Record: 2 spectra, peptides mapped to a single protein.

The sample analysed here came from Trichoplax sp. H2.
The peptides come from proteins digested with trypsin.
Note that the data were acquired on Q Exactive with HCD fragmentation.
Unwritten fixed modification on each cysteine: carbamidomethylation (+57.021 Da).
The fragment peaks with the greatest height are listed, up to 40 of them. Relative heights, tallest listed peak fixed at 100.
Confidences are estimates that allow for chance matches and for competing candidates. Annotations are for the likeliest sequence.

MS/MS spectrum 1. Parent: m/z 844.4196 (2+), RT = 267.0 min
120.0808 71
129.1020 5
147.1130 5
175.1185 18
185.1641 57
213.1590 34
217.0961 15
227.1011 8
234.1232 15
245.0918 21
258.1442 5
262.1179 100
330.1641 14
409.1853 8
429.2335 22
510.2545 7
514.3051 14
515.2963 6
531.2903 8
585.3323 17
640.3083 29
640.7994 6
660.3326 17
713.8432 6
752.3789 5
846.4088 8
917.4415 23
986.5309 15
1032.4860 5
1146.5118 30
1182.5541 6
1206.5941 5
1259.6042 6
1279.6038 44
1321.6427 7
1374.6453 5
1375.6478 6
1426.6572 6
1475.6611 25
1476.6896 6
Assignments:
175.12,y1+
531.29,y4+
660.33,y5+
846.41,y6+
917.44,y7+
1032.49,y8+
1146.51,y9+
1259.60,y10+
1374.65,y11+
1475.66,y12+
213.16,b2+
429.23,b4+
185.16,a2+
330.16,internal ITD
1375.65,y11+ isotope
Suggested sequence: VITDINDAWENLER
Certainty: 99%
Alternative assignments: none
Another precursor seems to contribute: FNFPEDSVEIYAEK (2+, m/z 844.39): y1+ 147.11, b2+ 262.12, b3+ 409.19, y4+ 510.25, y6+ 752.38, y10+ 1182.55, y11+ 1279.60

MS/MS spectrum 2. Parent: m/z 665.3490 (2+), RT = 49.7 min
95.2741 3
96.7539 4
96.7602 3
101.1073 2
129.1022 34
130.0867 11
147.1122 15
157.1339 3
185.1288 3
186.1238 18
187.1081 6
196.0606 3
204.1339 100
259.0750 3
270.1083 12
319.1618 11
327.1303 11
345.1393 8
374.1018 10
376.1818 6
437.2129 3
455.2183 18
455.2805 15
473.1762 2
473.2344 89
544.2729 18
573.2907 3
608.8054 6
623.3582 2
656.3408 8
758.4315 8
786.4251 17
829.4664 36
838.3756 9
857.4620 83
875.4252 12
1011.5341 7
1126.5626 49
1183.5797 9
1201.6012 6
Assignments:
147.11,y1+
204.13,y2+
319.16,y3+
376.18,y4+
473.23,y5+
544.27,y6+
875.43,y9+
573.29,y11++
608.81,y12++
185.13,b2+
623.36,b6+
786.43,b7+
857.46,b8+
1011.53,b10+
1126.56,b11+
1183.58,b12+
129.10,y1-H2O+
130.09,y1-NH3+
186.12,y2-H2O+
187.11,y2-NH3+
455.22,y5-H2O+
157.13,a2+
758.43,a7+
829.47,a8+
656.34,precursor-H2O++
270.11,internal PGD
327.13,internal PGDG
101.11,imm. K
Suggested sequence: IANRPAYAPGDGK
Certainty: 99%
Alternative assignments: none

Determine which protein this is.
Alpha-actinin (TRIADDRAFT_37811, B3S0V2, Trichoplax adhaerens).

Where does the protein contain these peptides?
IANRPAYAPGDGK (343-355), VITDINDAWENLER (356-369).

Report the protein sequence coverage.
Residue count: 27 covered of 880 total (3%).